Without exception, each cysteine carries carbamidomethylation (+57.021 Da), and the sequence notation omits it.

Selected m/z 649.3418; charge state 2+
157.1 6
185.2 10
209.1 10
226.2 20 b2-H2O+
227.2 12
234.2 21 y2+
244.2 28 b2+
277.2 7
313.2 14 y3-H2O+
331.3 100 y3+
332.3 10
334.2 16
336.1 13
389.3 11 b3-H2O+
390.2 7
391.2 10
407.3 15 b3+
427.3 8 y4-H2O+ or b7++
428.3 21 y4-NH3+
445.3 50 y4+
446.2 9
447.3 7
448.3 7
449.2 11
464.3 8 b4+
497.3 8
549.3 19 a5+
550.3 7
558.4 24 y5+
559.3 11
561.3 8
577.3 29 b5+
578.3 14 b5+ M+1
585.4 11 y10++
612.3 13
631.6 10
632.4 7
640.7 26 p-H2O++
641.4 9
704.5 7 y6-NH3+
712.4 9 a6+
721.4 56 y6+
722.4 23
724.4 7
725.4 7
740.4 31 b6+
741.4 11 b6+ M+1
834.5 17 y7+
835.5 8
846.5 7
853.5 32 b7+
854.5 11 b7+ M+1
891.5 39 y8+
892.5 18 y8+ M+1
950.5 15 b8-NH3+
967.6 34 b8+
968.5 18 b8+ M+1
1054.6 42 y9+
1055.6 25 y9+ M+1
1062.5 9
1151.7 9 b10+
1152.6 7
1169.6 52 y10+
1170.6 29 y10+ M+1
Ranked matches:
1. KDYGIYINPSK 0.99
Mods: none; Chemical formula: C60H92N14O18; Monoisotopic mass: 1296.6714 Da; Precursor mass error: -1.8 ppm; Share of listed intensity explained: 76%; Bonds covered: 10 of 10; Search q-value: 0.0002; Residues whose order the peaks leave open: none

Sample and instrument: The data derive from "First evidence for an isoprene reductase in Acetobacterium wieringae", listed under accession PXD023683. Proteolysis: trypsin. The instrument in this experiment was Orbitrap Fusion Lumos; ions were fragmented by HCD. Fragment m/z values are accurate only to about 0.5.